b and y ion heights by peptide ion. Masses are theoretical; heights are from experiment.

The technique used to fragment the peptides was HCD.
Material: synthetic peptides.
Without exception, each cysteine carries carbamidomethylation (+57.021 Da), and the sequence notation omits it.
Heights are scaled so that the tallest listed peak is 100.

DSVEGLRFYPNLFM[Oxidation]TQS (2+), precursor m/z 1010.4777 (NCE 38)
```text
mass=1067.516 | rel_int=100 | ion=b9
mass=1278.611 | rel_int=61 | ion=b11
mass=757.384 | rel_int=58 | ion=b7
mass=234.108 | rel_int=34 | ion=y2
mass=904.452 | rel_int=34 | ion=b8
mass=1391.695 | rel_int=28 | ion=b12
mass=335.156 | rel_int=26 | ion=y3
mass=203.066 | rel_int=19 | ion=b2
mass=696.351 | rel_int=18 | ion=b12++
mass=302.135 | rel_int=11 | ion=b3
mass=482.192 | rel_int=10 | ion=y4
mass=488.199 | rel_int=10 | ion=b5
mass=106.050 | rel_int=9 | ion=y1
mass=431.177 | rel_int=9 | ion=b4
mass=639.809 | rel_int=9 | ion=b11++
mass=601.283 | rel_int=8 | ion=b6
mass=953.440 | rel_int=8 | ion=y8
mass=1538.764 | rel_int=6 | ion=b13
mass=582.788 | rel_int=4 | ion=b10++
```

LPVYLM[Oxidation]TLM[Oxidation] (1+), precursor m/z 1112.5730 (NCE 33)
```text
mass=473.276 | rel_int=100 | ion=b4
mass=586.360 | rel_int=44 | ion=b5
mass=733.395 | rel_int=33 | ion=b6
mass=310.213 | rel_int=28 | ion=b3
mass=834.443 | rel_int=28 | ion=b7
mass=279.137 | rel_int=24 | ion=y2
mass=166.053 | rel_int=23 | ion=y1
mass=211.144 | rel_int=23 | ion=b2
mass=527.220 | rel_int=20 | ion=y4
mass=380.185 | rel_int=15 | ion=y3
mass=640.304 | rel_int=8 | ion=y5
mass=947.527 | rel_int=8 | ion=b8
mass=999.489 | rel_int=7 | ion=y8
mass=803.368 | rel_int=4 | ion=y6
```

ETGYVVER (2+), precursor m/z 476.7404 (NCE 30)
```text
mass=502.298 | rel_int=100 | ion=y4
mass=403.230 | rel_int=80 | ion=y3
mass=722.383 | rel_int=72 | ion=y6
mass=304.162 | rel_int=21 | ion=y2
mass=175.119 | rel_int=17 | ion=y1
mass=665.362 | rel_int=16 | ion=y5
mass=823.431 | rel_int=8 | ion=y7
mass=231.098 | rel_int=7 | ion=b2
mass=333.184 | rel_int=3 | ion=y5++
mass=251.653 | rel_int=2 | ion=y4++
mass=288.119 | rel_int=2 | ion=b3
mass=451.182 | rel_int=2 | ion=b4
mass=649.319 | rel_int=1 | ion=b6
```

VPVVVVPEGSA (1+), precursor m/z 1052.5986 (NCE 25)
```text
mass=593.402 | rel_int=100 | ion=b6
mass=494.334 | rel_int=82 | ion=b5
mass=460.204 | rel_int=44 | ion=y5
mass=395.265 | rel_int=26 | ion=b4
mass=559.272 | rel_int=15 | ion=y6
mass=296.197 | rel_int=13 | ion=b3
mass=963.551 | rel_int=6 | ion=b10
mass=819.497 | rel_int=4 | ion=b8
mass=876.519 | rel_int=4 | ion=b9
mass=197.128 | rel_int=3 | ion=b2
mass=658.341 | rel_int=3 | ion=y7
mass=757.409 | rel_int=3 | ion=y8
mass=690.455 | rel_int=2 | ion=b7
```

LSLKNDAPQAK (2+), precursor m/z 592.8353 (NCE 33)
```text
mass=743.368 | rel_int=100 | ion=y7
mass=443.261 | rel_int=66 | ion=y4
mass=514.298 | rel_int=54 | ion=y5
mass=536.293 | rel_int=53 | ion=y10++
mass=436.235 | rel_int=49 | ion=y8++
mass=871.463 | rel_int=43 | ion=y8
mass=218.150 | rel_int=32 | ion=y2
mass=492.777 | rel_int=31 | ion=y9++
mass=629.325 | rel_int=30 | ion=y6
mass=742.409 | rel_int=30 | ion=b7
mass=201.123 | rel_int=27 | ion=b2
mass=147.113 | rel_int=22 | ion=y1
mass=671.372 | rel_int=17 | ion=b6
mass=984.547 | rel_int=14 | ion=y9
mass=967.521 | rel_int=9 | ion=b9
mass=556.345 | rel_int=7 | ion=b5
mass=1071.579 | rel_int=7 | ion=y10
mass=484.264 | rel_int=5 | ion=b9++
mass=1038.558 | rel_int=5 | ion=b10
mass=346.208 | rel_int=4 | ion=y3
mass=420.235 | rel_int=4 | ion=b8++
mass=315.166 | rel_int=3 | ion=y6++
mass=442.302 | rel_int=3 | ion=b4
mass=839.462 | rel_int=3 | ion=b8
mass=314.207 | rel_int=2 | ion=b3
mass=371.708 | rel_int=2 | ion=b7++
mass=519.783 | rel_int=2 | ion=b10++
```

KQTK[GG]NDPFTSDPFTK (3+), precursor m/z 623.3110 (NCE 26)
```text
mass=795.388 | rel_int=100 | ion=y7
mass=520.258 | rel_int=78 | ion=y9++
mass=829.416 | rel_int=72 | ion=b6
mass=492.282 | rel_int=59 | ion=y4
mass=1039.510 | rel_int=39 | ion=y9
mass=694.341 | rel_int=37 | ion=y6
mass=415.212 | rel_int=28 | ion=b6++
mass=537.272 | rel_int=27 | ion=b8++
mass=942.457 | rel_int=25 | ion=y8
mass=631.312 | rel_int=16 | ion=b10++
mass=587.796 | rel_int=14 | ion=b9++
mass=688.826 | rel_int=12 | ion=b11++
mass=463.738 | rel_int=11 | ion=b7++
mass=358.208 | rel_int=9 | ion=b3
mass=248.160 | rel_int=7 | ion=y2
mass=607.309 | rel_int=7 | ion=y5
mass=600.346 | rel_int=6 | ion=b4
mass=806.386 | rel_int=6 | ion=y13++
mass=577.772 | rel_int=5 | ion=y10++
mass=714.389 | rel_int=5 | ion=b5
mass=861.410 | rel_int=5 | ion=b14++
mass=1073.537 | rel_int=5 | ion=b8
mass=147.113 | rel_int=4 | ion=y1
mass=398.198 | rel_int=3 | ion=y7++
mass=1154.536 | rel_int=3 | ion=y10
mass=257.161 | rel_int=2 | ion=b2
mass=1268.579 | rel_int=2 | ion=y11
```

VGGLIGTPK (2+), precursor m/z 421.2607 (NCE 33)
```text
mass=244.166 | rel_int=100 | ion=y2
mass=742.446 | rel_int=92 | ion=y8
mass=515.319 | rel_int=33 | ion=y5
mass=214.119 | rel_int=30 | ion=b3
mass=157.097 | rel_int=29 | ion=b2
mass=685.424 | rel_int=26 | ion=y7
mass=402.235 | rel_int=22 | ion=y4
mass=147.113 | rel_int=18 | ion=y1
mass=497.308 | rel_int=13 | ion=b6
mass=345.213 | rel_int=11 | ion=y3
mass=327.203 | rel_int=10 | ion=b4
mass=628.403 | rel_int=6 | ion=y6
```

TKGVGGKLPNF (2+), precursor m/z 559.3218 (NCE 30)
```text
mass=888.494 | rel_int=100 | ion=y9
mass=230.150 | rel_int=74 | ion=b2
mass=377.182 | rel_int=59 | ion=y3
mass=732.404 | rel_int=50 | ion=y7
mass=508.798 | rel_int=32 | ion=y10++
mass=741.462 | rel_int=29 | ion=b8
mass=386.240 | rel_int=21 | ion=b4
mass=476.782 | rel_int=18 | ion=b10++
mass=166.086 | rel_int=15 | ion=y1
mass=287.171 | rel_int=15 | ion=b3
mass=490.266 | rel_int=15 | ion=y4
mass=831.472 | rel_int=9 | ion=y8
mass=280.129 | rel_int=6 | ion=y2
mass=500.283 | rel_int=6 | ion=b6
mass=628.378 | rel_int=6 | ion=b7
mass=675.382 | rel_int=6 | ion=y6
```

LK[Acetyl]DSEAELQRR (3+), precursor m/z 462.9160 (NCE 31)
```text
mass=552.276 | rel_int=100 | ion=y9++
mass=637.328 | rel_int=84 | ion=y10++
mass=494.762 | rel_int=46 | ion=y8++
mass=386.725 | rel_int=11 | ion=y6++
mass=175.119 | rel_int=6 | ion=y1
mass=284.197 | rel_int=6 | ion=b2
mass=286.685 | rel_int=6 | ion=y4++
mass=451.246 | rel_int=2 | ion=y7++
mass=486.256 | rel_int=2 | ion=b4
mass=399.224 | rel_int=1 | ion=b3
mass=572.363 | rel_int=1 | ion=y4
```

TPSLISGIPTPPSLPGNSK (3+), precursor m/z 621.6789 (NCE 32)
```text
mass=799.431 | rel_int=100 | ion=y8
mass=502.262 | rel_int=62 | ion=y5
mass=199.108 | rel_int=33 | ion=b2
mass=769.445 | rel_int=23 | ion=b8
mass=399.224 | rel_int=18 | ion=b4
mass=656.361 | rel_int=17 | ion=b7
mass=448.745 | rel_int=14 | ion=y9++
mass=286.140 | rel_int=12 | ion=b3
mass=512.308 | rel_int=12 | ion=b5
mass=234.145 | rel_int=9 | ion=y2
mass=147.113 | rel_int=7 | ion=y1
mass=615.346 | rel_int=7 | ion=y6
mass=702.378 | rel_int=7 | ion=y7
mass=896.484 | rel_int=7 | ion=y9
mass=400.219 | rel_int=5 | ion=y8++
mass=348.188 | rel_int=2 | ion=y3
mass=405.209 | rel_int=2 | ion=y4
mass=599.340 | rel_int=2 | ion=b6
mass=251.635 | rel_int=1 | ion=y5++
```